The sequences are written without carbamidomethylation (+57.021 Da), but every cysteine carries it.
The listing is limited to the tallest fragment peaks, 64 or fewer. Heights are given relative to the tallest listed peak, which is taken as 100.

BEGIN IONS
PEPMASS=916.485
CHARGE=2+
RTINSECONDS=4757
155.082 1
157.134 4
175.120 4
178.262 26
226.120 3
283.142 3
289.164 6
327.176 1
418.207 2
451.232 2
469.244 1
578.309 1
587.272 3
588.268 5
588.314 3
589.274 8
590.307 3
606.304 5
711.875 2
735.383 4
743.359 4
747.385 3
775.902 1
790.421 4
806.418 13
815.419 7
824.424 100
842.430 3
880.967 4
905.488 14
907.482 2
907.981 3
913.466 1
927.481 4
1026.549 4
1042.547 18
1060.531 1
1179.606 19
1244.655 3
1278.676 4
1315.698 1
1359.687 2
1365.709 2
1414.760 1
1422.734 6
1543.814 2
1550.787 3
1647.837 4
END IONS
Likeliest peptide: ALPGAGSVHHVAFAVENR
Chance of being right: 0.99
Molecular formula: C81H126N26O23
Calculated monoisotopic mass: 1830.9489 Da
Share of listed intensity explained: 80%
Cleavages seen: 17 of 17
From protein: Probable dioxygenase protein (RHE_CH03241, Q2K581)
Taxon: Rhizobium etli
Measured neutral mass: 1830.955 Da
Residues the ladder does not order: none
Fragment ions: 824.424 [y16++]; 1179.606 [y10]; 1042.547 [y9]; 905.488 [y8]; 806.418 [y7]; 815.419 [y16-H2O++]; 1422.734 [y13]; 289.164 [y2]; 157.134 [a2]; 1647.837 [y16]; 927.481 [b10]; 735.383 [y6]; 790.421 [b9]; 1278.676 [y11]; 1026.549 [b11]; 880.967 [y17++]; 175.120 [y1]; 747.385 [y14++]; 226.120 [int(PGA)]; 907.981 [prec-NH3++]; 588.314 [y5]; 283.142 [int(PGAG)]; 1550.787 [y15]; 590.307 [y10++]; 1244.655 [b13]; 711.875 [y13++]; 418.207 [y3]; 907.482 [prec-H2O++]; 1365.709 [y12]; 1543.814 [b16]; 1315.698 [b14]; 469.244 [int(PGAGSV)]; 1414.760 [b15]; 155.082 [int(PG)]; 775.902 [y15++]

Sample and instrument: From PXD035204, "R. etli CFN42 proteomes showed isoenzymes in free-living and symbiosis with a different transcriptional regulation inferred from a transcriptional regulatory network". The analysed material came from Rhizobium etli CFN 42. Cells lysed in urea/CHAPS, reduced, alkylated with IAA, ethanol-precipitated, lysines chemically acetylated, trypsin-digested, SDC removed; nano-LC-MS/MS on Orbitrap, MaxQuant label-free identification. Conditions of this sample: strain: CFN42; material: bacteroids from root nodules; setting: symbiosis with Phaseolus vulgaris; time: 18 days post-inoculation. Protease: trypsin. The measurements used LTQ as the mass spectrometer and HCD for fragmentation.